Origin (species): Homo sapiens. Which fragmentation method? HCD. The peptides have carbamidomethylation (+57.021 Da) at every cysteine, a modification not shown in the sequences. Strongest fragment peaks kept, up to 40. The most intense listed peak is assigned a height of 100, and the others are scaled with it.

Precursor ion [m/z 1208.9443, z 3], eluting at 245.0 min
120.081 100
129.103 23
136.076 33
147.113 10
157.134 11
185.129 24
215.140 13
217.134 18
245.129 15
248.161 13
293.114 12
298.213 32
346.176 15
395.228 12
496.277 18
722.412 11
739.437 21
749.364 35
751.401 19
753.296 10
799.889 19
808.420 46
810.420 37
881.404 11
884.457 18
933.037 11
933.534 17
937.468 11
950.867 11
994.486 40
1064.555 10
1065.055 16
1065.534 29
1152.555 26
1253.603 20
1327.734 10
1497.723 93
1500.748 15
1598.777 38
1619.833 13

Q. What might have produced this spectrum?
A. ALIVDNLKPESFYEFFITPFTSAGEGPSATFTK
Confidence: confident

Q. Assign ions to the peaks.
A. 147.113 = y1 +K | 248.161 = y2 +T | 395.228 = y3 +F | 496.277 = y4 +T | 751.401 = y7 +PSA | 808.420 = y8 +G | 937.468 = y9 +E | 994.486 = y10 +G | 1152.555 = y12 +SA | 1253.603 = y13 +T | 1497.723 = y15 +PF | 749.364 = y15++ | 1598.777 = y16 +T | 799.889 = y16++ | 185.129 = b2 +AL | 298.213 = b3 +I | 739.437 = b7 | 1327.734 = b12 | 1619.833 = b14 +YE | 810.420 = b14++ | 1064.555 = b18++ | 129.103 = y1-H2O | 722.412 = b7-NH3 | 157.134 = a2 | 215.140 = internal IT | 217.134 = internal PF-CO | 245.129 = internal PF | 293.114 = internal YE | 346.176 = internal TPF | 120.081 = imm(F) | 136.076 = imm(Y) | 1065.055 = b18++ isotope

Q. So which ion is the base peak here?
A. The peak at m/z 120.081 comes from imm(F), that is, the immonium ion of phenylalanine.

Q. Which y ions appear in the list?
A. y1, y2, y3, y4, y7, y8, y9, y10, y12, y13, y15 and y16.

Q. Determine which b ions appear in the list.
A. b2, b3, b7, b12, b14 and b18.

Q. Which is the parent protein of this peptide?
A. Oncostatin-M-specific receptor subunit beta (OSMR, Q99650), residues 698 to 730.